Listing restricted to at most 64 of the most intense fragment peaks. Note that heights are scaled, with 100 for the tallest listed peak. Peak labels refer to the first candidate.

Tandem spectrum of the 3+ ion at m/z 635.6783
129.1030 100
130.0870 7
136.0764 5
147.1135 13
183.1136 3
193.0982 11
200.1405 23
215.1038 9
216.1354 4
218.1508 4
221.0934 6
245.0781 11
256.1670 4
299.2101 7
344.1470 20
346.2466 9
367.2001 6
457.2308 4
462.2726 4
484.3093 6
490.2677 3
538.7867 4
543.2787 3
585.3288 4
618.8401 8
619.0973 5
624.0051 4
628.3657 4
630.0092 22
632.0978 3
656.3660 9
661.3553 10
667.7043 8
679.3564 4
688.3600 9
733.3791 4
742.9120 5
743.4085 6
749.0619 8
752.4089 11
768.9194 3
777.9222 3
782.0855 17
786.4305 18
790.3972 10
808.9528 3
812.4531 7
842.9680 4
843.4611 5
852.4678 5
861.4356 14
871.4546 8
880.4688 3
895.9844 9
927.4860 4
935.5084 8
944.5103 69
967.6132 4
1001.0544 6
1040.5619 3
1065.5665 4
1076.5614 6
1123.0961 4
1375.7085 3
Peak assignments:
y1 +K	147.1135
y2 +A	218.1508
y9	967.6132
y9^2+	484.3093
y14^2+	742.9120
y15^2+ +S	786.4305
y16^2+ +I	842.9680
b2 +GY	221.0934
y1-H2O	129.1030
y1-NH3	130.0870
y2-H2O	200.1405
y15-NH3^2+	777.9222
b17-NH3^2+	871.4546
a2	193.0982
parent-NH3^3+	630.0092
imm Y	136.0764
y14^2+ 13C	743.4085
Putative IDs:
  GYISTDVSDPQRVVGLAK 90%
Modified residues: none | Molecular formula: C83H137N23O28 | Theoretical neutral mass: 1904.0003 Da | Precursor error: +6.7 ppm | Bond coverage: 6 of 17 | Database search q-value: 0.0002 | Protein match: Carbamoyl phosphate synthase small chain (carA, A0A4P6HKM2) | Residues: 128-145 | Precursor neutral mass: 1904.013 Da

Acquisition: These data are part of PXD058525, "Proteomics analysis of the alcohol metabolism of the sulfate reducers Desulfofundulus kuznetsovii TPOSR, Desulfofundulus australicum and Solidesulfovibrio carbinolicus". Peptides were produced with trypsin as the protease. Peptides were fragmented with HCD and the spectra were recorded on Orbitrap Exploris 480.